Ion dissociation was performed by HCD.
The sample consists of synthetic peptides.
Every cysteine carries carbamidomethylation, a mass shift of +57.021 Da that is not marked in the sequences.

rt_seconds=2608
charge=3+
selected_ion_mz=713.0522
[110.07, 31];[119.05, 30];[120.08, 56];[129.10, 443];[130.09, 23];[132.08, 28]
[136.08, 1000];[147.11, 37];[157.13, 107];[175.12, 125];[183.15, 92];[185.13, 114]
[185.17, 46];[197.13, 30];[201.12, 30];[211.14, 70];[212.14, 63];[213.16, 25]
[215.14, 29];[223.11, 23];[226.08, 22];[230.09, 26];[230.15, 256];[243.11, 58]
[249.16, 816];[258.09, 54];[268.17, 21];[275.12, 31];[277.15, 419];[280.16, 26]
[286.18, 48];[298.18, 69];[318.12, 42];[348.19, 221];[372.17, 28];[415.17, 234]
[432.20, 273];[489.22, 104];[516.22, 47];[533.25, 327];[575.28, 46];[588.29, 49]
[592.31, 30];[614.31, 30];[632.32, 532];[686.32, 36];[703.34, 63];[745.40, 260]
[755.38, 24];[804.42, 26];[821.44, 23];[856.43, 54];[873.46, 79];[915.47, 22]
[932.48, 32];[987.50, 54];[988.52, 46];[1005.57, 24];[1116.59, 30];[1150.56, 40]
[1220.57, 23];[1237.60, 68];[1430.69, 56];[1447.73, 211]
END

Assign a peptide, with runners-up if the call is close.
YLAITKPLSYNQLVTPCR
Probability: 0.99
Not ruled out: -

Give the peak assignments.
136.08 immonium Y, 157.13 int. LA-28, 175.12 y1, 183.15 int. PL-28, 185.13 int. LA, 185.17 int. LV-28, 197.13 int. IT-18, 201.12 int. LS, 211.14 int. PL, 212.14 int. TK-18, 213.16 int. LV, 215.14 int. IT, 230.09 int. PC-28, 230.15 int. TK, 243.11 int. NQ, 249.16 a2, 258.09 int. PC, 268.17 int. AIT-18, 277.15 b2, 280.16 int. PLS-18, 286.18 int. AIT, 298.18 int. PLS, 318.12 y2-17, 348.19 b3, 415.17 y3-17, 432.20 y3, 516.22 y4-17, 533.25 y4, 575.28 int. PLSYN, 614.31 y5-18, 632.32 y5, 703.34 int. PLSYNQ, 745.40 y6, 856.43 y7-17, 873.46 y7, 987.50 y8, 1150.56 y9, 1220.57 y10-17, 1237.60 y10, 1430.69 y12-17, 1447.73 y12

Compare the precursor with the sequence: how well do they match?
The calculated m/z is 713.0540, so the error is -2.5 ppm.